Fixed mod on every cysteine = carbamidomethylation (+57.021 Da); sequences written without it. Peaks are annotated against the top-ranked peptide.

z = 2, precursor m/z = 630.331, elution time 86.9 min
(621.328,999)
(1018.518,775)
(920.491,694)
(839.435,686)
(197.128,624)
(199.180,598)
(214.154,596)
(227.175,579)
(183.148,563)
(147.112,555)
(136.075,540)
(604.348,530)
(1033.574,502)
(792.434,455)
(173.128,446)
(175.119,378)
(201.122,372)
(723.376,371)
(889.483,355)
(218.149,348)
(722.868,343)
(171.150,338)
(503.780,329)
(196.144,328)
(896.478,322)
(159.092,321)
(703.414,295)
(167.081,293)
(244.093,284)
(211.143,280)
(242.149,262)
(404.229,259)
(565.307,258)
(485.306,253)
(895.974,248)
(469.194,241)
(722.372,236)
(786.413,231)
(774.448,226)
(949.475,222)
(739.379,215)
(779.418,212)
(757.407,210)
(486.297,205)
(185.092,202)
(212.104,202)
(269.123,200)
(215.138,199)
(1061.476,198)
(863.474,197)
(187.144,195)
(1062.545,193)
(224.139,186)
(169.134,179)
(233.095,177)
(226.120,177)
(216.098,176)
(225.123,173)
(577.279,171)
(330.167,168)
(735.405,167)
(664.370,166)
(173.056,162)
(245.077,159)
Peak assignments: 147.112 = y1 +K | 218.149 = y2 +A | 404.229 = y3 +W | 604.348 = y5 +SL | 703.414 = y6 +V | 774.448 = y7 +A | 889.483 = y8 +D | 1018.518 = y9 +E | 242.149 = b2 +QI | 201.122 = y2-NH3 | 224.139 = b2-H2O | 225.123 = b2-NH3 | 469.194 = b4-NH3 | 214.154 = a2 | 621.328 = parent-H2O++ | 159.092 = immonium W
Best candidate: QIEDAVSLWAK
Confidence in the match: 99%
Monoisotopic mass: 1258.6558 Da
Explained intensity: 31%
Backbone bonds with an ion: 8 of 10
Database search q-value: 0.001
Precursor neutral mass: 1258.647 Da
Specificity: one end was not made by the enzyme

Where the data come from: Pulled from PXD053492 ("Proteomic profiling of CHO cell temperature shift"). Sample origin: Cricetulus griseus. The study asks how lowering culture temperature changes the proteome of a monoclonal antibody-producing CHO-K1 cell line. Shake-flask cultures were grown at 37 °C, and after 48 h some flasks were shifted to 31 °C while the others stayed at 37 °C. Cells were sampled for label-free LC-MS/MS proteomics. Proteolysis was carried out with trypsin. Instrument = Orbitrap Eclipse; fragmentation = HCD.